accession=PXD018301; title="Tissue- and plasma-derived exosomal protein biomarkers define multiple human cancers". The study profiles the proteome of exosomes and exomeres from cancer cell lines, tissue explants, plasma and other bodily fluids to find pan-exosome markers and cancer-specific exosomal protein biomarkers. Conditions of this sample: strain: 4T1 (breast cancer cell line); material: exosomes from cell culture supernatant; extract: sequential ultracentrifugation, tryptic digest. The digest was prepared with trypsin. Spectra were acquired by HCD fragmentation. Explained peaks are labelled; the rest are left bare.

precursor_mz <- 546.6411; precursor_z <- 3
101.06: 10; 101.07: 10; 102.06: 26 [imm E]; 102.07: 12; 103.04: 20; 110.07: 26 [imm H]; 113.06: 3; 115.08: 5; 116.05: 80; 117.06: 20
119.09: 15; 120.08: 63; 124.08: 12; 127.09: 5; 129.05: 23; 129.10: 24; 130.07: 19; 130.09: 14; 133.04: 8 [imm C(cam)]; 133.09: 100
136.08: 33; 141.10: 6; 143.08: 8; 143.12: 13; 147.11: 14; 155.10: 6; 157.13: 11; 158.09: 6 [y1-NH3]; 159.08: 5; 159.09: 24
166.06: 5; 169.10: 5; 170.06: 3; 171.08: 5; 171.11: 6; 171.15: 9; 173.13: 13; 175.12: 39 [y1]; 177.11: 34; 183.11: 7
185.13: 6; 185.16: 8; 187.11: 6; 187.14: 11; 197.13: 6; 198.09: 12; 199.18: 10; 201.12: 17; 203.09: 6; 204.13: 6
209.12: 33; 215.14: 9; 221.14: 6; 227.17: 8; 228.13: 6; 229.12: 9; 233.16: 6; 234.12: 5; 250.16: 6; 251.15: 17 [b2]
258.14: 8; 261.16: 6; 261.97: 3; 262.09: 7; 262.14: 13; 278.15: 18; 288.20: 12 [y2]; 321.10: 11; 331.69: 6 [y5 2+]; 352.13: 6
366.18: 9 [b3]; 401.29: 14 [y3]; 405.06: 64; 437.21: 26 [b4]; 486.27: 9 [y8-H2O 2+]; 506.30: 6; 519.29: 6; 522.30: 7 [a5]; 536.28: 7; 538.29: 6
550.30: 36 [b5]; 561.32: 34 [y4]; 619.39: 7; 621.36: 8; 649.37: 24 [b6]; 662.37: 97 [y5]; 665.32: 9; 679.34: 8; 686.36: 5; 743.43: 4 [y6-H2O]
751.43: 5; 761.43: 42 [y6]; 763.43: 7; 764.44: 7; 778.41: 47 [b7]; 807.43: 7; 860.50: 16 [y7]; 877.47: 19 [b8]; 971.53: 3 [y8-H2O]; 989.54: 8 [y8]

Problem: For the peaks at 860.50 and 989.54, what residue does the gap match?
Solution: Observed difference: 129.04. Matching residue: glutamate (E). Residue mass: 129.04.

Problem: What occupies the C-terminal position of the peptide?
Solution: Arginine (R)

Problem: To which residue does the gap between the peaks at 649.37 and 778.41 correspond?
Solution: The spacing comes out at 129.04. That corresponds to glutamate (E), residue mass 129.04.

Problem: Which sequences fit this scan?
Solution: LHDAIVEVVTC(+57.02)LLR (near certain)

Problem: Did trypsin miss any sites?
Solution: Missed cleavages: none.